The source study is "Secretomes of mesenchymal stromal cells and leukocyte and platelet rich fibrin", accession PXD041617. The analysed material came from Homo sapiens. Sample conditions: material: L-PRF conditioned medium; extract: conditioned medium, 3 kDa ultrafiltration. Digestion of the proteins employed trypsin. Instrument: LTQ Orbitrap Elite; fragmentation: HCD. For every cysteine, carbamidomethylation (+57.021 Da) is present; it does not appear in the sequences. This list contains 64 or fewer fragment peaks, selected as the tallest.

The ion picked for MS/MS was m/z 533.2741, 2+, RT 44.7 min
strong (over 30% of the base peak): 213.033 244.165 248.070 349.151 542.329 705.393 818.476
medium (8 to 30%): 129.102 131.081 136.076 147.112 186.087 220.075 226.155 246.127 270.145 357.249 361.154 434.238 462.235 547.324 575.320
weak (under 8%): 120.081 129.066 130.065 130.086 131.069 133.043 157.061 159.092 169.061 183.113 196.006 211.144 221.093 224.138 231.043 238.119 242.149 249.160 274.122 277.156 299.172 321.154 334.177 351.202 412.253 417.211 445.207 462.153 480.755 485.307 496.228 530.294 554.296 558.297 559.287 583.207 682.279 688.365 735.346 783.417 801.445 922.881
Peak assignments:
- 147.112: y1 +K
- 244.165: y2 +P
- 357.249: y3 +L
- 485.307: y4 +Q
- 542.329: y5 +G
- 705.393: y6 +Y
- 818.476: y7 +L
- 248.070: b2 +SC
- 361.154: b3 +L
- 129.102: y1-18
- 130.086: y1-17
- 226.155: y2-18
- 688.365: y6-17
- 801.445: y7-17
- 220.075: a2
- 186.087: internal GQ
- 211.144: internal LP
- 221.093: internal YG
- 242.149: internal QL
- 246.127: internal CL-28
- 249.160: internal LY-28
- 274.122: internal CL
- 277.156: internal LY
- 299.172: internal GQL
- 334.177: internal LYG
- 349.151: internal YGQ
- 462.235: internal LYGQ
- 133.043: imm. C(cam)
- 136.076: imm. Y
Best hit: SCLYGQLPK
Probability: 0.99
Error: +1.1 ppm
Intensity explained: 77%
Bonds covered: 7 of 8
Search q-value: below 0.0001
Protein: Glutathione S-transferase P (GSTP1, P09211)
Position in protein: 47-55
Neutral mass: 1064.534 Da